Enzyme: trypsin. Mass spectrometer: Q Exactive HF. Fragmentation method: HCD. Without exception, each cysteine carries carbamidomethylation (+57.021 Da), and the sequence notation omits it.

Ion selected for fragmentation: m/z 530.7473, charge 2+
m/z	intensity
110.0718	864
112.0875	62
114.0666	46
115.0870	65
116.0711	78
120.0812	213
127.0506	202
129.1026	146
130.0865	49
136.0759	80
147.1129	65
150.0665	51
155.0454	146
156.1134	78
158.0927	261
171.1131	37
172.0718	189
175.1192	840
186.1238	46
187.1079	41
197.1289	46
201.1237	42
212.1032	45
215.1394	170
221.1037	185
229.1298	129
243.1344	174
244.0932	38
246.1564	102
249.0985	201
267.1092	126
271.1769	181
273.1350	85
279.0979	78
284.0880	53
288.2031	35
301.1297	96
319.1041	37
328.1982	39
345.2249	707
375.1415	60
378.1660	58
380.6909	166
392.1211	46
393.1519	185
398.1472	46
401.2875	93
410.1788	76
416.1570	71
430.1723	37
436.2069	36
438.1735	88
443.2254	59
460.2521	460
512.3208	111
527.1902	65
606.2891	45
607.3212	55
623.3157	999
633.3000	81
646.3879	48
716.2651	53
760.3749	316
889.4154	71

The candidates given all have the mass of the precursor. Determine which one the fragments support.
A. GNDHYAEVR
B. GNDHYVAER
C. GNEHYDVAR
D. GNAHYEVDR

C; GNEHYDVAR. A count of matched b and y ions gives 3 for A, 3 for B, 11 for C and 3 for D.

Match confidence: 99%
Fragment annotation:
110.07  imm. H
112.09  imm. R-NH3
136.08  imm. Y
155.05  b2-NH3
158.09  y1-NH3
171.11  int(VA)
172.07  b2
175.12  y1
229.13  y2-NH3
244.09  int(NE)
246.16  y2
249.10  int(EH-H2O)
267.11  int(EH)
273.14  int(HY-CO)
279.10  int(YD)
284.09  b3-NH3
301.13  int(HY)
328.20  y3-NH3
345.22  y3
378.17  int(YDV)
380.69  y6 2+
410.18  a4
416.16  int(HYD)
430.17  int(EHY)
436.21  y7-H2O 2+
438.17  b4
443.23  y4-NH3
460.25  y4
606.29  y5-NH3
623.32  y5
716.27  b6
760.37  y6
889.42  y7